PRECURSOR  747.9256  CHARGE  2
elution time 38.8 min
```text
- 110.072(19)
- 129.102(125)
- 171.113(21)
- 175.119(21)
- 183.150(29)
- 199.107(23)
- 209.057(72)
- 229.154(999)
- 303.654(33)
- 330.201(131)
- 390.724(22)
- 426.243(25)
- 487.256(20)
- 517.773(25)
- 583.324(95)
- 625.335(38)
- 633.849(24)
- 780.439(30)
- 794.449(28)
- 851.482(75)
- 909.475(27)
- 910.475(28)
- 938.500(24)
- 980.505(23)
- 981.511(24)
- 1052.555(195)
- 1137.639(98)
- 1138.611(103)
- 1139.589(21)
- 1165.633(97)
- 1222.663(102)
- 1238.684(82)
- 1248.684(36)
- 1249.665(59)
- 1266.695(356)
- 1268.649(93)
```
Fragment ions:
mz,ion
229.154,y2 +PL
330.201,y3 +T
780.439,b7
390.724,b7^2
851.482,b8 +A
426.243,b8^2
938.500,b9 +S
1052.555,b10 +N
1165.633,b11 +I
583.324,b11^2
1266.695,b12 +T
633.849,b12^2
517.773,b10-18^2
1248.684,b12-18
1249.665,b12-17
625.335,b12-17^2
1137.639,a11
1238.684,a12
171.113,internal GL
199.107,internal TP
Likeliest peptide: RGPK(+43.01)GLQASNITPL
Probability: 0.25
Other possibilities: (+43.01)-RGPKGLQASNITPL, 0.15
Too few site-determining ions to place the modification firmly.
Neutral mass: 1493.837 Da

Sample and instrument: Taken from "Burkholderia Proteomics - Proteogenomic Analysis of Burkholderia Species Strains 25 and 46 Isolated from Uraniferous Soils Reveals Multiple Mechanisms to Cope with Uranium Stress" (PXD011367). Organism: Burkholderia sp. H5.7(2011). Sample conditions: strain: SRS-46; genome: SAMN08567954; material: cells; treatment: untreated (no uranium); dose: 0 µM uranium; time: 1 day; medium: 4 M medium with 0.04% yeast extract. Digestion of the proteins employed trypsin. MS/MS acquired on Q Exactive.